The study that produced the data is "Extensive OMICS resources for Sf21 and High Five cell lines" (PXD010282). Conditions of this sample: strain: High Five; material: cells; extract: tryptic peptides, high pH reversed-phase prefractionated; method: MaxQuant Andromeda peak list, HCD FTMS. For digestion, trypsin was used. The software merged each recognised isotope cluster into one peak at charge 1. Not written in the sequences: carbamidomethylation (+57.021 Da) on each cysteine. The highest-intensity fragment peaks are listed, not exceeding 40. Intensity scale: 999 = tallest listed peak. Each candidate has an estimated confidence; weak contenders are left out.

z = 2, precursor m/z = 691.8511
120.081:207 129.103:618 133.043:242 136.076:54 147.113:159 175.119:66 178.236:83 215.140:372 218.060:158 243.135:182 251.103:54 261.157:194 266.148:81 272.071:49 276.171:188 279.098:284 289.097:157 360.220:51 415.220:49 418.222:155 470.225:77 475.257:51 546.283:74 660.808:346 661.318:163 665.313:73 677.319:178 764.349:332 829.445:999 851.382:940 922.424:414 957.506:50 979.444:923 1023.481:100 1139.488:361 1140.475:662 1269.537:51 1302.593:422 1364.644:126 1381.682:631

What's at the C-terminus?
Lysine, symbol K.

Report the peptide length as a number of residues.
Residue count: 12.

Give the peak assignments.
{"829.445": "y8", "129.103": "y1-18", "279.098": "b2", "120.081": "Imm-F", "261.157": "y2", "147.113": "y1", "1023.481": "b9", "470.225": "PASVD internal", "251.103": "a2", "136.076": "Imm-Y", "475.257": "y4", "360.220": "y3", "415.220": "y8^2"}

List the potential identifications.
YDFKPASVDVNK, very high, 99%

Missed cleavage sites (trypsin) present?
No missed cleavages.

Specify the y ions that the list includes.
y1, y2, y3, y4 and y8.